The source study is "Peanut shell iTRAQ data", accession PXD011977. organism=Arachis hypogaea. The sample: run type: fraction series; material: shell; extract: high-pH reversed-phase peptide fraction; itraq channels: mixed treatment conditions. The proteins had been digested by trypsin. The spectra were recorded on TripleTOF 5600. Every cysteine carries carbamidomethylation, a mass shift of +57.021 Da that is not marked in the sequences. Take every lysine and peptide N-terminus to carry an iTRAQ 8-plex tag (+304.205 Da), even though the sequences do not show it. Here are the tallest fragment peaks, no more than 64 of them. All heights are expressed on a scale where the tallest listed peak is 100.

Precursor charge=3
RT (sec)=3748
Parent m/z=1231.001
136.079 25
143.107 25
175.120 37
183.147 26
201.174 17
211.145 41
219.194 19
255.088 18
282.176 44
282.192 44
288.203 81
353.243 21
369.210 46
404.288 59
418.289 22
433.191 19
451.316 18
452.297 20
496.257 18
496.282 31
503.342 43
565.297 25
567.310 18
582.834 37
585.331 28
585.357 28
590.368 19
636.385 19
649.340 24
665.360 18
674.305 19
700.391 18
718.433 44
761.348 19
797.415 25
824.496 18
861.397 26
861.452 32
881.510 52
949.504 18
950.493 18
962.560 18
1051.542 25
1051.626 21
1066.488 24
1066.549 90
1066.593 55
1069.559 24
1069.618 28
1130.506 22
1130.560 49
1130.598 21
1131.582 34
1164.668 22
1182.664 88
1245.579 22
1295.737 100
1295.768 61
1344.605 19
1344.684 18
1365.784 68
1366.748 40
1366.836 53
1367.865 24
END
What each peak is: y1 +R 175.120; y2 +L 288.203; y5 +M[+15.9949]VD 649.340; y7 +PD 861.397; y10 +PAT 1130.560; y11 +D 1245.579; b1 +V 404.288; b2 +V 503.342; b4 +SQ 718.433; b5 +Y 881.510; b8 +STL 1182.664; b9 +L 1295.737; y7-64 797.415; y10-64 1066.549; b8-18 1164.668; Imm-Y 136.079
Top candidate: VVSQYSTLLAPLAVDSVLSVVDPATPDM[+15.9949]VDLR
Conf.: good, 90%
Modified residues: oxidation on M28 | Molecular formula: C157[13C]7H272N39[15N]O53S | Calculated monoisotopic mass: 3689.9744 Da | Explained intensity: 37% | Cleavages seen: 12 of 31 | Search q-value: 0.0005 | Measured neutral mass: 3689.981 Da